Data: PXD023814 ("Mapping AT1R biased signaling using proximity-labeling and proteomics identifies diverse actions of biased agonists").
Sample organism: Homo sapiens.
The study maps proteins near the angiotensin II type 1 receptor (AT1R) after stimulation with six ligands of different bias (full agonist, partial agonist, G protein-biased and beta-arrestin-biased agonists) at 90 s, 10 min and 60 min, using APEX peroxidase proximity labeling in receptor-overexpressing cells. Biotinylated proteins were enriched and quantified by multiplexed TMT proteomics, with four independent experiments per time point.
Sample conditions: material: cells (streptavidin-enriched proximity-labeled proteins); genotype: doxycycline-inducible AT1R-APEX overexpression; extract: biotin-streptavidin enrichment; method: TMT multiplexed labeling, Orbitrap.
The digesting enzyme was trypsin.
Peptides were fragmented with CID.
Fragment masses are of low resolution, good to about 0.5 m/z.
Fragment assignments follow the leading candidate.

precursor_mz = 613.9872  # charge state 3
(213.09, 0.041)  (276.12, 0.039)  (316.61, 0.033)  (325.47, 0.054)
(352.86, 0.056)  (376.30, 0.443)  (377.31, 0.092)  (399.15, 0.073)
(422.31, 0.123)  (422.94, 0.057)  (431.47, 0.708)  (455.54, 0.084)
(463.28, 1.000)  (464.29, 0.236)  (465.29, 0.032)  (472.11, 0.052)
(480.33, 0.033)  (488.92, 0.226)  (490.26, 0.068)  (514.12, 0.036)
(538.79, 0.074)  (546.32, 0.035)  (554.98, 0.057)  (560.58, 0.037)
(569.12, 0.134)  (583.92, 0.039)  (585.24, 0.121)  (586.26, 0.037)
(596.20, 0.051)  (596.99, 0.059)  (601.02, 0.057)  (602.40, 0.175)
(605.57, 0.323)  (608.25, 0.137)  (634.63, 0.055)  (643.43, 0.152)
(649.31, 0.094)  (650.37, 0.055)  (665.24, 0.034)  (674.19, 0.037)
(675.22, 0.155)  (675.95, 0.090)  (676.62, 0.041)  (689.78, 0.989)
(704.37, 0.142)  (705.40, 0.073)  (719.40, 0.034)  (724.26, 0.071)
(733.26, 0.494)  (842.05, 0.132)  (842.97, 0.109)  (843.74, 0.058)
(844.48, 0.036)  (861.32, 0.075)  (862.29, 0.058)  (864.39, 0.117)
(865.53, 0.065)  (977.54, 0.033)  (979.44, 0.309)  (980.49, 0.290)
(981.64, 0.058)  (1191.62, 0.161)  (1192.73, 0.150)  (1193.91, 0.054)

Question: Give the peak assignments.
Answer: 376.30 (y1); 463.28 (y2); 649.31 (y3); 861.32 (y5); 431.47 (y5 2+); 488.92 (y6 2+); 569.12 (y7 2+); 675.95 (y9 2+); 704.37 (b4); 864.39 (b5); 979.44 (b6); 538.79 (b7 2+); 1191.62 (b8); 596.20 (b8 2+); 689.78 (b9 2+); 733.26 (b10 2+); 422.31 (y5-H2O 2+); 608.25 (precursor-H2O 3+); 464.29 (y2 iso1); 705.40 (b4 iso1); 865.53 (b5 iso1); 1192.73 (b8 iso1)

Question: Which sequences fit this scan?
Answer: (+229.16)-FLDVC(+57.02)DPDWSK(+229.16)
Certainty: fairly high, 90%
Other candidates: none close

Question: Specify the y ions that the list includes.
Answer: y1, y2, y3, y5, y6, y7 and y9.